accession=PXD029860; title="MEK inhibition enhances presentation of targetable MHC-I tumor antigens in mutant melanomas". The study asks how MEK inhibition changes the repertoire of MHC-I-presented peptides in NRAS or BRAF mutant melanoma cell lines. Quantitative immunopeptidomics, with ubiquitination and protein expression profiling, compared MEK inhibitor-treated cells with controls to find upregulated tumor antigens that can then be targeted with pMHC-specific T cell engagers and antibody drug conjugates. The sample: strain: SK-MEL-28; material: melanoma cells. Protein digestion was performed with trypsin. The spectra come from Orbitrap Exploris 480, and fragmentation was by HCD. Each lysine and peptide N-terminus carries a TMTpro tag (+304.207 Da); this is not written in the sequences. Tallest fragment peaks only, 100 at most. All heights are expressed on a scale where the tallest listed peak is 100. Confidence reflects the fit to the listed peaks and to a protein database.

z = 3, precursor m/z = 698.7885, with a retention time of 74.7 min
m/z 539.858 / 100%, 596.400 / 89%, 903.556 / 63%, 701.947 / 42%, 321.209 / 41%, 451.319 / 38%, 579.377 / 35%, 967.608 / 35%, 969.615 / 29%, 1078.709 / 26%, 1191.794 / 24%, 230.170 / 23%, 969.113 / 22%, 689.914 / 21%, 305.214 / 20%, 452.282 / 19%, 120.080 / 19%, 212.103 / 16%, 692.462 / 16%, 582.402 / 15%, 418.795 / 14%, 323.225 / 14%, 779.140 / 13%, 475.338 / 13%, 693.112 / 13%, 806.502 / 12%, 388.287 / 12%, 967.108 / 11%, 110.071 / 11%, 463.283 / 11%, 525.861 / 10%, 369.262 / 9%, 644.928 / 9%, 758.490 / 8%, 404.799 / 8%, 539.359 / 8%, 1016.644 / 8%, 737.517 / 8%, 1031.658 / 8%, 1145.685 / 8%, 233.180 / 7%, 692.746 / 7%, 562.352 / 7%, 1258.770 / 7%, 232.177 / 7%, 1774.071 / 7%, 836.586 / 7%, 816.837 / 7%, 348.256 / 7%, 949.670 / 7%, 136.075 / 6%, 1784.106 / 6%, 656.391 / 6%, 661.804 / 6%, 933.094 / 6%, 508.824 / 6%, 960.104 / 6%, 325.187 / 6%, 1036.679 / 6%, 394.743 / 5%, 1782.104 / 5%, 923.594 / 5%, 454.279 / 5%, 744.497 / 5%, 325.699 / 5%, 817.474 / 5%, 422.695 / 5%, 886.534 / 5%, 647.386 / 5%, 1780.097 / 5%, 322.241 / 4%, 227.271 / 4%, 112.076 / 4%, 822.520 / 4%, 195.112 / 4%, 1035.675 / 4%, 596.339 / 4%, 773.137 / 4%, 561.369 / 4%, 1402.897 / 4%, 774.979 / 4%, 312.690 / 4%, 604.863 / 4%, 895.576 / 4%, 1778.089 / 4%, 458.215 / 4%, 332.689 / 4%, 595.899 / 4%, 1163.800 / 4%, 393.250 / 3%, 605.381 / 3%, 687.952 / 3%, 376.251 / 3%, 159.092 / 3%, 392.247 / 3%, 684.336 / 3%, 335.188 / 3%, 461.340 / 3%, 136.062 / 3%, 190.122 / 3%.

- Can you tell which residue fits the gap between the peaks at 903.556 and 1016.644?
  The gap comes to 113.088. The residue that fits is leucine or isoleucine (L/I), residue mass 113.084.

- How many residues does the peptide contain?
  10 residues in total.

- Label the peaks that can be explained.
  451.32 → y1 +K
579.38 → y2 +Q
692.46 → y3 +I
806.50 → y4 +N
903.56 → y5 +P
452.28 → y5 2+
1016.64 → y6 +L
508.82 → y6 2+
1145.69 → y7 +E
1258.77 → y8 +I
737.52 → b1 +K
369.26 → b1 2+
836.59 → b2 +V
418.80 → b2 2+
949.67 → b3 +I
475.34 → b3 2+
1078.71 → b4 +E
539.86 → b4 2+
1191.79 → b5 +L
596.40 → b5 2+
644.93 → b6 2+ +P
1402.90 → b7 +N
701.95 → b7 2+
758.49 → b8 2+ +I
822.52 → b9 2+ +Q
561.37 → y2-H2O
562.35 → y2-NH3
886.53 → y5-NH3
1163.80 → a5
693.11 → precursor-NH3 3+
212.10 → internal PN
325.19 → internal LPN
305.21 → whole tag

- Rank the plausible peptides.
  KVIELPNIQK
Estimated probability: 99%

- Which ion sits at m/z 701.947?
  m/z 701.947 represents b7 2+, namely the first 7 residues (KVIELPN), charge 2+.

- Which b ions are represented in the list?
  b1, b2, b3, b4, b5, b6, b7, b8 and b9.

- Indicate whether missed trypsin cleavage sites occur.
  1 found, after K1.